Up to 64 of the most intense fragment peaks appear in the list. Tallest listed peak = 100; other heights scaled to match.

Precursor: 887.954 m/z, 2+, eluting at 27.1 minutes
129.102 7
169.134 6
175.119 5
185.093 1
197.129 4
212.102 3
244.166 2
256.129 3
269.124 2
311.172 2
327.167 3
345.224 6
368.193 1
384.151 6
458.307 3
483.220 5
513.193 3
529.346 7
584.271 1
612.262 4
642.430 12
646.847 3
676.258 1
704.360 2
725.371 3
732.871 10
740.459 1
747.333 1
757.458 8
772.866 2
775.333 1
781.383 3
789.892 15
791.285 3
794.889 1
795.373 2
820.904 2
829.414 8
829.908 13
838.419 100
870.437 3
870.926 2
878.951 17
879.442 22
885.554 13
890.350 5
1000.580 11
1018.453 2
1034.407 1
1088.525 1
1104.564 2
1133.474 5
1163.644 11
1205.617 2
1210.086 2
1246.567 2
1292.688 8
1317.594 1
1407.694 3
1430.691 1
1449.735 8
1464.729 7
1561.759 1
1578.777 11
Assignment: VPNGDEYDKDIALGIR (99%)
Elemental formula: C77H123N21O27; Calculated mass: 1773.8897 Da; Backbone bonds with an ion: 14 of 15; Protein: Peptidase S8 and S53 subtilisin kexin sedolisin (Celly_1303, F0RH90); Protein positions: 325-340; Specificity: one end was not made by the enzyme
Interpreted peaks: 169.13 a2 | 175.12 y1 | 197.13 b2 | 212.10 internal PN | 269.12 internal PNG | 311.17 b3 | 345.22 y3 | 368.19 b4 | 384.15 internal PNGD | 458.31 y4 | 483.22 b5 | 513.19 internal PNGDE | 529.35 y5 | 584.27 a6 | 612.26 b6 | 642.43 y6 | 646.85 y11++ | 676.26 internal PNGDEY | 704.36 y12++ | 732.87 y13++ | 747.33 a7 | 757.46 y7 | 775.33 b7 | 781.38 y14-NH3++ | 789.89 y14++ | 829.41 y15-H2O++ | 829.91 y15-NH3++ | 838.42 y15++ | 878.95 prec-H2O++ | 879.44 prec-NH3++ | 885.55 y8 | 890.35 b8 | 1000.58 y9 | 1018.45 b9 | 1133.47 b10 | 1163.64 y10 | 1246.57 b11 | 1292.69 y11 | 1317.59 b12 | 1430.69 b13 | 1464.73 y13 | 1561.76 y14-NH3 | 1578.78 y14

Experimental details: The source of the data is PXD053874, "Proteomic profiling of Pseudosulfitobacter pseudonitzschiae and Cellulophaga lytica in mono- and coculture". The study covers Cellulophaga lytica and Pseudosulfitobacter pseudonitzschiae. The sample: material: cells from agar colonies; medium: RMAR agar (1.2% agar). Cleaved with trypsin. Instrument used: Orbitrap Exploris 480. Fragmentation used: HCD.